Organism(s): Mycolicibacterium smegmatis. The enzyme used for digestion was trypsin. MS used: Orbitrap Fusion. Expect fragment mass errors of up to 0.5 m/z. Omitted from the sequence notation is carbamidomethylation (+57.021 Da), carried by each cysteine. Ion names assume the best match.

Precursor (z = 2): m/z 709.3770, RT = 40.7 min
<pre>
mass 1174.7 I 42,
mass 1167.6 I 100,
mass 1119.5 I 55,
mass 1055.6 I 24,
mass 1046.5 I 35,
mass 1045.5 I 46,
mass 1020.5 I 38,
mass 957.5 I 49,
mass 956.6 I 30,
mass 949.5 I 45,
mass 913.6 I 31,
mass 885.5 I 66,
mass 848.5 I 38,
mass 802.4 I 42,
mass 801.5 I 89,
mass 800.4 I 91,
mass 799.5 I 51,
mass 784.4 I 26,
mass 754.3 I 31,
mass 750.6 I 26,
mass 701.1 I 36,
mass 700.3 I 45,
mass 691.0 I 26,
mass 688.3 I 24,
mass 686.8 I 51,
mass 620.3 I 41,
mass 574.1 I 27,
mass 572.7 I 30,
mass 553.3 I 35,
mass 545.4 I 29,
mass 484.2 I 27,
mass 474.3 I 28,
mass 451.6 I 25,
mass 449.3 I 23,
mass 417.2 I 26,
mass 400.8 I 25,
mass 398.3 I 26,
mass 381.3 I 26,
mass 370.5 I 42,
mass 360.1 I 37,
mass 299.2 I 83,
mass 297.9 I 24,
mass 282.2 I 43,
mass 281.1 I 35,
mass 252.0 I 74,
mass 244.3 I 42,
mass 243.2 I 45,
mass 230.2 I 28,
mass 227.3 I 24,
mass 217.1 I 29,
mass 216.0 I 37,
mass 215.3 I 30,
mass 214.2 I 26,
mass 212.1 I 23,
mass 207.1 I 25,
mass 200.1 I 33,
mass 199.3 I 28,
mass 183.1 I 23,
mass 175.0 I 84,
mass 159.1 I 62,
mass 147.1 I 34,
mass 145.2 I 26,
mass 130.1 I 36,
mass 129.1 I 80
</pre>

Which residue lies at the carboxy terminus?
That is arginine (R).

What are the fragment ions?
175.0 y_1, 299.2 b_3, 1119.5 y_10, 949.5 y_8, 700.3 p-H2O++, 282.2 b_3-NH3, 620.3 y_5, 1020.5 y_9, 848.5 y_7, 360.1 y_6++, 200.1 b_2, 381.3 b_4-NH3, 398.3 b_4, 183.1 b_2-NH3

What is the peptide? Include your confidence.
QAVVATEVAQM(+15.99)VR
Conf.: very strong

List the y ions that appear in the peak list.
y1, y5, y6, y7, y8, y9 and y10.

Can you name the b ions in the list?
b2, b3 and b4.